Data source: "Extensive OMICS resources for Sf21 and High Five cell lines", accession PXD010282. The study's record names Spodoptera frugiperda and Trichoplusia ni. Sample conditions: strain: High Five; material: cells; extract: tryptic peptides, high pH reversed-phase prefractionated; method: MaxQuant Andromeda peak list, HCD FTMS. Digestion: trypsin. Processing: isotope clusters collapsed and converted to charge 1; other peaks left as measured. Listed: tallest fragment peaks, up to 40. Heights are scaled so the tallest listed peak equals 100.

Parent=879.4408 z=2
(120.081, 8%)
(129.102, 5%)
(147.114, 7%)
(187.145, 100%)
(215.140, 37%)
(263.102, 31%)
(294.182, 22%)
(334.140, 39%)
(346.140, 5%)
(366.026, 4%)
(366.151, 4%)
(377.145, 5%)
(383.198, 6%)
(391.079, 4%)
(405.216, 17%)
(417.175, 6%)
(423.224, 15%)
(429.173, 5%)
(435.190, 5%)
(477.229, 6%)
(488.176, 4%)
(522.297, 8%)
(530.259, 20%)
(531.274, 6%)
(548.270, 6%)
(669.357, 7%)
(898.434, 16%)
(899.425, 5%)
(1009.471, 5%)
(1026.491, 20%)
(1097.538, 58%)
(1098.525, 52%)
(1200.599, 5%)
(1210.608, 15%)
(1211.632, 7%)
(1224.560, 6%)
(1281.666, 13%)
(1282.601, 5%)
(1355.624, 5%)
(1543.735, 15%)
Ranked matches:
1. TIFDAIAQNDFVEFK (99%)
Calculated mass: 1756.8672 Da
Bond coverage: 11 of 14
Source protein: Ankyrin repeat and MYND domain-containing protein 2 (LOC113491766, A0A7E5V8W6)
Measured neutral mass: 1756.867 Da
Peaks accounted for:
147.114: y1+
294.182: y2+
423.224: y3+
522.297: y4+
669.357: y5+
898.434: y7+
1026.491: y8+
1097.538: y9+
1210.608: y10+
1281.666: y11+
1543.735: y13+
215.140: b2+
477.229: b4+
548.270: b5+
129.102: y1-H2O+
405.216: y3-H2O+
1009.471: y8-NH3+
530.259: b5-H2O+
187.145: a2+
263.102: int(FD)
334.140: int(FDA)
377.145: int(NDF)
429.173: int(AQND)
120.081: imm(F)